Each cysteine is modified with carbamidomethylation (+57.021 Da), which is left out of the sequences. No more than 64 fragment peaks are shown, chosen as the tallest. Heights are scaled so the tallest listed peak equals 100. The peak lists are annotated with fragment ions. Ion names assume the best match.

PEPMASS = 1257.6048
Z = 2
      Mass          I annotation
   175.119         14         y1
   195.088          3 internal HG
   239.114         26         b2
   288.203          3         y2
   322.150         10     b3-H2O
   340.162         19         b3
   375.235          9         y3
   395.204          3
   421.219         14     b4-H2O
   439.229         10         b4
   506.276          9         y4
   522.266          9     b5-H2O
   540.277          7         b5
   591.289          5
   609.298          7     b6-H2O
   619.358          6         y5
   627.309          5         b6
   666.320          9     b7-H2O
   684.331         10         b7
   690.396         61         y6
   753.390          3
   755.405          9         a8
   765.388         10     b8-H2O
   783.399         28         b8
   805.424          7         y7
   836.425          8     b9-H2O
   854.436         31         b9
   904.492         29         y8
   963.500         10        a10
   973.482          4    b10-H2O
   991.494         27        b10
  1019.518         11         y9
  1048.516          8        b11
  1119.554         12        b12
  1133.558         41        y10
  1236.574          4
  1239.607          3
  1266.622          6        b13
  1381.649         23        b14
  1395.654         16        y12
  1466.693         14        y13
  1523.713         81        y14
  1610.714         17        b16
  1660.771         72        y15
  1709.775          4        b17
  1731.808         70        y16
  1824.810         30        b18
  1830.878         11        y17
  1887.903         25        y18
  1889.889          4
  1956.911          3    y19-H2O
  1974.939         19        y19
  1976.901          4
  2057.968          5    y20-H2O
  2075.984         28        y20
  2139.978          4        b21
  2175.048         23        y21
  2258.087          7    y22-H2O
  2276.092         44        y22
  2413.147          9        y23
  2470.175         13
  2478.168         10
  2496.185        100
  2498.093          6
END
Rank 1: THTVTSGVAHGAFDNDVDALMSLR (very high)
Modifications: none
Calculated monoisotopic mass: 2513.1969 Da
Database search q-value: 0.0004
Source protein: Propionyl-CoA carboxylase beta chain, mitochondrial (pccb-1, Q20676)
Location: 245-268
Taxon: Caenorhabditis elegans
Measured neutral mass: 2513.195 Da

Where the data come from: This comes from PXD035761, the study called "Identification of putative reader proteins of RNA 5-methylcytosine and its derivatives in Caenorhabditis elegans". Sample from Caenorhabditis elegans. Experimental condition: material: whole worm lysate, RNA bait pulldown; time: gravid adult; medium: NGM plates with E. coli HB101. Digestion was done with trypsin. Instrument of acquisition: Q Exactive. Charge deconvolution was applied to those fragments whose charge was readable.